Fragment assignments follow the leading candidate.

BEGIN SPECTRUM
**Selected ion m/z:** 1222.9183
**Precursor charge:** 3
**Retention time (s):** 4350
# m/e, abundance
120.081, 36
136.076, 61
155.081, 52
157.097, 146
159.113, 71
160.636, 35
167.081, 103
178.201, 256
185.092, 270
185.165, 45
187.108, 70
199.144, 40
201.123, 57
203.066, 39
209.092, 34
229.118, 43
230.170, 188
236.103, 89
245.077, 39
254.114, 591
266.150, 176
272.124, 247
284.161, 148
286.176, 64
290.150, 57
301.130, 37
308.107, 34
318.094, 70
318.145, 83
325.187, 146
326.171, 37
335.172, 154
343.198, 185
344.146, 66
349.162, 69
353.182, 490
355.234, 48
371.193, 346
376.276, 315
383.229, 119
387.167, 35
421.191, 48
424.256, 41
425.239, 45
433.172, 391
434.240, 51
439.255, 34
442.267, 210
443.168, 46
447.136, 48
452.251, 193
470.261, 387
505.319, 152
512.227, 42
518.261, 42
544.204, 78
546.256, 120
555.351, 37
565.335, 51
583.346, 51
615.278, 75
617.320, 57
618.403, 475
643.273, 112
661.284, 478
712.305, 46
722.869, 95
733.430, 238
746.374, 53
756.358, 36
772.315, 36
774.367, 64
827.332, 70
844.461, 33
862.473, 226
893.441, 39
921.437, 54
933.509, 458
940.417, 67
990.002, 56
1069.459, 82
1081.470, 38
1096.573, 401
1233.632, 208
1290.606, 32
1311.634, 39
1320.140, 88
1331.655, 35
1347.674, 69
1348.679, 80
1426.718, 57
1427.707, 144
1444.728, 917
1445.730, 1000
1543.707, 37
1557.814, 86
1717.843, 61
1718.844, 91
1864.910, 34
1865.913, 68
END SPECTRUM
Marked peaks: [(376.276, "y1 +K[TMT6plex]"), (505.319, "y2 +E"), (618.403, "y3 +L"), (733.430, "y4 +D"), (862.473, "y5 +E"), (933.509, "y6 +A"), (1096.573, "y7 +Y"), (1233.632, "y8 +H"), (617.320, "y8^2"), (1347.674, "y9 +N"), (1444.728, "y10 +P"), (722.869, "y10^2"), (1557.814, "y11 +I"), (1717.843, "y12 +C[Carbamidomethyl]"), (1864.910, "y13 +F"), (185.092, "b2 +SP"), (272.124, "b3 +S"), (371.193, "b4 +V"), (470.261, "b5 +V"), (583.346, "b6 +I"), (844.461, "y5-H2O"), (1426.718, "y10-H2O"), (1427.707, "y10-NH3"), (167.081, "b2-H2O"), (254.114, "b3-H2O"), (353.182, "b4-H2O"), (452.251, "b5-H2O"), (565.335, "b6-H2O"), (157.097, "a2"), (343.198, "a4"), (442.267, "a5"), (555.351, "a6"), (155.081, "int(PG)"), (159.113, "int(SV-CO)"), (187.108, "int(SV)"), (199.144, "int(VV)"), (201.123, "int(IS)"), (203.066, "int(SD)"), (229.118, "int(DL)"), (245.077, "int(DE)"), (266.150, "int(PSV-H2O)"), (284.161, "int(PSV)"), (286.176, "int(SVV)"), (301.130, "int(HY)"), (308.107, "int(FC[Carbamidomethyl])"), (318.094, "int(SDD)"), (318.145, "int(PGY)"), (325.187, "int(IPN)"), (344.146, "int(DLD)"), (349.162, "int(PNH)"), (383.229, "int(PSVV)"), (421.191, "int(LFC[Carbamidomethyl])"), (433.172, "int(PGYD)"), (447.136, "int(SDDE)"), (512.227, "int(PNHY)"), (546.256, "int(PGYDL)"), (661.284, "int(PGYDLD)"), (712.305, "int(PNHYAE)"), (120.081, "F immonium"), (136.076, "Y immonium"), (230.170, "tag ion"), (1348.679, "y9 13C"), (1445.730, "y10 13C"), (1718.844, "y12 13C"), (1865.913, "y13 13C")]
Proposed sequence: SPSVVISDDEPGYDLDLFC[Carbamidomethyl]IPNHYAEDLEK[TMT6plex]
Assignment confidence: confident, 99%
Modifications: carbamidomethylation on C19 and a TMT 6/10/11-plex tag on K30; Formula: C160[13C]4H245N36[15N]O56S; Monoisotopic mass: 3665.7286 Da; Mass error: +1.2 ppm; Matched intensity: 84%; Cleavages seen: 18 of 29; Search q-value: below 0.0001; Protein: Hypoxanthine-guanine phosphoribosyltransferase (Hprt1, P00493); Residues: 5-34; Taxon: Mus musculus; Residues whose order the peaks leave open: S1-P2, S7-L17

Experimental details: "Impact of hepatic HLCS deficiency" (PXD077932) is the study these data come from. In terms of species, the sample is from Mus musculus. Recorded for this sample: run type: fraction series; material: liver; genotype: Hlcs floxed; time: 24 h fasted; tmt mix: eGFP-injected control and iCre-injected Hlcs liver knockout; fraction: 17. The proteins had been digested by trypsin. Mass spectrometer: Orbitrap Fusion Lumos. Fragmentation method: HCD.